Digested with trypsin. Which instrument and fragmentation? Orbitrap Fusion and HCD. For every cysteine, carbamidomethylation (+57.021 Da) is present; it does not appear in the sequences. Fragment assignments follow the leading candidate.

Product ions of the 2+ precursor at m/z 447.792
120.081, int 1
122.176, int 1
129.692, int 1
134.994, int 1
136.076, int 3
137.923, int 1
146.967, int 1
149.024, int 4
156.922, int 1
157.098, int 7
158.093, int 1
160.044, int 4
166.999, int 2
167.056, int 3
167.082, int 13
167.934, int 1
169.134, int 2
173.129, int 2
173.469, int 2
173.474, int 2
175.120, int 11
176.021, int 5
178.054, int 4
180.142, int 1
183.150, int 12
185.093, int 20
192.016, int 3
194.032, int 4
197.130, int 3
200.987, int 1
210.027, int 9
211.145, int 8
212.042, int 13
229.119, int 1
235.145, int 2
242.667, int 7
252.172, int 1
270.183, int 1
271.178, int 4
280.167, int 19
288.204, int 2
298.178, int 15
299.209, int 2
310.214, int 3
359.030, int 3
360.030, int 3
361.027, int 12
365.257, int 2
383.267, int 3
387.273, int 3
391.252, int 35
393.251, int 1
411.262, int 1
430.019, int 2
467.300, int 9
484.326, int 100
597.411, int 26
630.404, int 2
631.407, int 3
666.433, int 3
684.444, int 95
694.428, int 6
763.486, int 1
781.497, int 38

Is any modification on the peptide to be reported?
The answer is no.

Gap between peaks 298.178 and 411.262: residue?
gap=113.084; residue=leucine or isoleucine (L/I); residue mass=113.084

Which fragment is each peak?
175.120 y1
288.204 y2
387.273 y3
484.326 y4
242.667 y4^2
597.411 y5
299.209 y5^2
684.444 y6
781.497 y7
391.252 y7^2
211.145 b2
298.178 b3
411.262 b4
158.093 y1-NH3
271.178 y2-NH3
467.300 y4-NH3
666.433 y6-H2O
763.486 y7-H2O
280.167 b3-H2O
393.251 b4-H2O
183.150 a2
270.183 a3
383.267 a4
157.098 int. PS-CO
167.082 int. PS-H2O
169.134 int. PV-CO
185.093 int. PS
197.130 int. PV
310.214 int. LPV

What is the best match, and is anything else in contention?
#1 LPSLPVLR [99%]

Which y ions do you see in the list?
y1, y2, y3, y4, y5, y6 and y7.

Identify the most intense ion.
The peak at m/z 484.326 belongs to y4, i.e. the last 4 residues (PVLR), charge 1+.

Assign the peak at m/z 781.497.
The signal at m/z 781.497 corresponds to y7, namely the last 7 residues (PSLPVLR), charge 1+.